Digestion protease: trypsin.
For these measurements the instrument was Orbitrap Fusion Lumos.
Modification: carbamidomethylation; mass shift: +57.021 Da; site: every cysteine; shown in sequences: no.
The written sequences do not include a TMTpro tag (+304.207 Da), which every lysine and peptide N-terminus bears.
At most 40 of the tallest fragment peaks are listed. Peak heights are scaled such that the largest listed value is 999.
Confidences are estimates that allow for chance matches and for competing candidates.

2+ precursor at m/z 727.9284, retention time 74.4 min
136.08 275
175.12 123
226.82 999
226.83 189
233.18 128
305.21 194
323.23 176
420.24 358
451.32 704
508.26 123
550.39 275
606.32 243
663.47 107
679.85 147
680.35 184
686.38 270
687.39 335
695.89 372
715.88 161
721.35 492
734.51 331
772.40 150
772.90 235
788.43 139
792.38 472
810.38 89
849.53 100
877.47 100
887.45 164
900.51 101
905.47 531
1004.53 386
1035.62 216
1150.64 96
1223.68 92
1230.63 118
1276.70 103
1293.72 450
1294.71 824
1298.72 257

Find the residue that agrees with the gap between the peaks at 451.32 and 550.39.
The gap amounts to 99.07; the matching residue is valine (V) at residue mass 99.07.

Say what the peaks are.
* 451.32 = y1 +K
* 550.39 = y2 +V
* 663.47 = y3 +L
* 734.51 = y4 +A
* 849.53 = y5 +D
* 1035.62 = y6 +W
* 420.24 = b1 +D
* 606.32 = b2 +W
* 721.35 = b3 +D
* 792.38 = b4 +A
* 905.47 = b5 +L
* 1004.53 = b6 +V
* 887.45 = b5-H2O
* 877.47 = a5
* 305.21 = tag ion

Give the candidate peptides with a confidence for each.
DWDALVK
Chance of being right: 0.99

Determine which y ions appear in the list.
y1, y2, y3, y4, y5 and y6.

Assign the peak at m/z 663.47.
m/z 663.47 represents y3, namely the last 3 residues (LVK), charge 1+.